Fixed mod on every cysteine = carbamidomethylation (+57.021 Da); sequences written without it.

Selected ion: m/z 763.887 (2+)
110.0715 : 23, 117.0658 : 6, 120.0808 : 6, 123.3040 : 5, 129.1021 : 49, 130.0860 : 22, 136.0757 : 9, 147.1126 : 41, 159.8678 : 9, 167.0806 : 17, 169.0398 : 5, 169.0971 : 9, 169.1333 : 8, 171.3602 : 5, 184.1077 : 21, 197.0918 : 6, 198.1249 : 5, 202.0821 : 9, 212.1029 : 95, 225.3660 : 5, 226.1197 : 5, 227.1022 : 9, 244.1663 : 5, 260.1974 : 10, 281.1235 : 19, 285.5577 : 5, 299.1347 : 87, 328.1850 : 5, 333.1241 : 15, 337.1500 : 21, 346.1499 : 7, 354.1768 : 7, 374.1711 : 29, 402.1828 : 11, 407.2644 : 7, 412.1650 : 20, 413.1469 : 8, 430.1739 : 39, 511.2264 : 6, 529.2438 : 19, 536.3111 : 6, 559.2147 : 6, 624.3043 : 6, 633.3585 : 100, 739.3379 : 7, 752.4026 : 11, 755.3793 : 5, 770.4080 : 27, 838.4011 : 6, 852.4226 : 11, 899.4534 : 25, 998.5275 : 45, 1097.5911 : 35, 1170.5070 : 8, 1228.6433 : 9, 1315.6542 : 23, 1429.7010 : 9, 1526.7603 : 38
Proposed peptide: PNSMVVEHPEFLK
Assignment confidence: 99%
Molecular formula: C69H107N17O20S
Calculated mass: 1525.7599 Da
Matched intensity: 84%
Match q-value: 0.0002
Species: Homo sapiens
Residues whose order the peaks leave open: none
Peak assignments:
y5 633.3585
b2 212.1029
b3 299.1347
y1-H2O 129.1021
y8 998.5275
y1 147.1126
b4 430.1739
prec 1526.7603
y9 1097.5911
internal-PEF 374.1711
y6 770.4080
y7 899.4534
y11 1315.6542
imm. H 110.0715
y1-NH3 130.0860
a2 184.1077
b4-H2O 412.1650
b5 529.2438
b3-H2O 281.1235
internal-NSM 333.1241
y6-H2O 752.4026
a4 402.1828
y2 260.1974
y10 1228.6433
internal-PE 227.1022
y12 1429.7010
internal-NS 202.0821
b4-NH3 413.1469
y3 407.2644
b7-H2O 739.3379
y4 536.3111
b5-H2O 511.2264
imm. F 120.0808
prec-NH3^2 755.3793
internal-VVE 328.1850

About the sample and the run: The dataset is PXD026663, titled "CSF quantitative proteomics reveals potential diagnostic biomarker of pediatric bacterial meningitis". Sampled organism(s): Homo sapiens. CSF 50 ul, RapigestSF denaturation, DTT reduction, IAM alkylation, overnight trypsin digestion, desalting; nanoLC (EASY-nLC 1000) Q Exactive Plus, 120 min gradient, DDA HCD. Sample conditions: material: cerebrospinal fluid. Cleaved with trypsin. Note that fragments of known charge are reported as if singly charged.